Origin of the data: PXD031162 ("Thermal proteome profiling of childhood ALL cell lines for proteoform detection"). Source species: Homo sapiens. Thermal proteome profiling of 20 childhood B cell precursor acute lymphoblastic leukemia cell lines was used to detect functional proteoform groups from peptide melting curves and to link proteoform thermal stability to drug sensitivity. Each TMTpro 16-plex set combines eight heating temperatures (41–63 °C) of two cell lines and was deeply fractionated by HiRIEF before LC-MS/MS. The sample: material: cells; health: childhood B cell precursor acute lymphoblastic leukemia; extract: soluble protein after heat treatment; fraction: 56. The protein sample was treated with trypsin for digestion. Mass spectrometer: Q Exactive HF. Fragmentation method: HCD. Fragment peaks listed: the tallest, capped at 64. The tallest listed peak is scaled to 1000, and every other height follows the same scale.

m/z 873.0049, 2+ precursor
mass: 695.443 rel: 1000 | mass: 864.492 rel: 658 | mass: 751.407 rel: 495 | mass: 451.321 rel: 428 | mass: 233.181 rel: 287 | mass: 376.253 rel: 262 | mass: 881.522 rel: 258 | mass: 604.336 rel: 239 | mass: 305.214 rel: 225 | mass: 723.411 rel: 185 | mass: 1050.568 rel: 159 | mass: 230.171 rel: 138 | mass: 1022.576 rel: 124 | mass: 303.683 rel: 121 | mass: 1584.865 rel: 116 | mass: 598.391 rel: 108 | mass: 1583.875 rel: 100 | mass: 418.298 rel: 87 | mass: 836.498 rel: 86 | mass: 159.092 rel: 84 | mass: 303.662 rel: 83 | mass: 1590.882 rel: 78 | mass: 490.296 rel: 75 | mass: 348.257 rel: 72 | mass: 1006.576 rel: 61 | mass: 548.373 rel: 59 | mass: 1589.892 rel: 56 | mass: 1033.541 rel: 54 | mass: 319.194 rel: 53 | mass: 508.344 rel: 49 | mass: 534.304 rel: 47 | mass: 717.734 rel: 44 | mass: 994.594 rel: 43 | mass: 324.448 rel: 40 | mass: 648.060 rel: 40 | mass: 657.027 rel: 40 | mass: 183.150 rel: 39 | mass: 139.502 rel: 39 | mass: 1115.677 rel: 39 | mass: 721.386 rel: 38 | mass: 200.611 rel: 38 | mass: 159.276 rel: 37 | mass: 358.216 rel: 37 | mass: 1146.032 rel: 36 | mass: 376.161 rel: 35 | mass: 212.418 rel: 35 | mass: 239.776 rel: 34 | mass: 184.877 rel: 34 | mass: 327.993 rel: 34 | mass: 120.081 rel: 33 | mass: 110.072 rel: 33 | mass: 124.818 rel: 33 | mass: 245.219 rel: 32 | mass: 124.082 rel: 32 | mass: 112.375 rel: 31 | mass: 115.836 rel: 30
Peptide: (+304.21)-ANNFLWPFK(+304.21)
Probability correct: 99%
Modifications: a TMTpro tag on the N-terminus and a TMTpro tag on K9 | Molecular formula: C73[13C]14H127N15[15N]4O18 | Theoretical neutral mass: 1743.9958 Da | Error: -0.3 ppm | Matched intensity: 68% | Bonds covered: 8 of 8 | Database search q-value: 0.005 | Measured neutral mass: 1743.995 Da | Specificity: one end was not made by the enzyme | Stretches of unproven order: none
Marked peaks:
- immonium F, 120.081
- immonium W, 159.092
- intact tag, 305.214
- a1, 348.257
- int. NNF, 376.161
- b1, 376.253
- y1, 451.321
- b2, 490.296
- y2, 598.391
- b3, 604.336
- y3, 695.443
- a4, 723.411
- b4, 751.407
- a5, 836.498
- b5, 864.492
- y4, 881.522
- a6, 1022.576
- b6-NH3, 1033.541
- b6, 1050.568